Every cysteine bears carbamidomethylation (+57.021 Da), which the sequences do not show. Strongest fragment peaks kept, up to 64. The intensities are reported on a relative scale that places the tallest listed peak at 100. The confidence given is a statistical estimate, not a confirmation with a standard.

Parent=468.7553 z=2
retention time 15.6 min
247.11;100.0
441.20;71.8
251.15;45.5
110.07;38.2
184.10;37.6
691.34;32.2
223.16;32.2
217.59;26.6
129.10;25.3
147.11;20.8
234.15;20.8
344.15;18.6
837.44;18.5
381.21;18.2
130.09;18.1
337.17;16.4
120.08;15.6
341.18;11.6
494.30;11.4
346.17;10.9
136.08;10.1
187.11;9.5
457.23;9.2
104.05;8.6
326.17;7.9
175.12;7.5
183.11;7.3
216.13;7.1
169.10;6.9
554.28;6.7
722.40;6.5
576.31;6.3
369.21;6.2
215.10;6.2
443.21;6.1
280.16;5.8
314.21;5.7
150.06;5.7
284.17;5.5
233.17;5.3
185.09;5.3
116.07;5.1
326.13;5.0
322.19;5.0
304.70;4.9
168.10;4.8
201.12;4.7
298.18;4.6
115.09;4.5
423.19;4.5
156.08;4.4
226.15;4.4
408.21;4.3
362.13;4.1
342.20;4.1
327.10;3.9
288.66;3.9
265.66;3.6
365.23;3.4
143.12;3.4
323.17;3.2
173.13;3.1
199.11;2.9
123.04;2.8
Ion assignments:
120.08  imm(F)
129.10  y1-H2O
130.09  y1-NH3
147.11  y1
187.11  a2
215.10  b2
216.13  y2-H2O
234.15  y2
381.21  y3
443.21  b3
494.30  y4
722.40  y5
837.44  y6
Proposed sequence: VDK[Succinyl]IFSK
Match probability: 99%
Modified residues: succinylation on K3
Monoisotopic mass: 935.4964 Da
Error: -0.4 ppm
Intensity explained: 22%
Bond coverage: 6 of 6
Protein match: Visinin-like protein 1 (Vsnl1, P62761)
Species: Mus musculus
Precursor neutral mass: 935.496 Da
Order not shown by the fragments: none

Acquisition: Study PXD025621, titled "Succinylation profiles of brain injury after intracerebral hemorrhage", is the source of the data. Taxon: Mus musculus. Sample conditions: strain: C57BL/6; material: brain tissue; treatment: sham (saline injection); time: 3 days after surgery; extract: succinyllysine-enriched peptides. Protease: trypsin. Mass spectrometer Q Exactive HF, fragmentation HCD.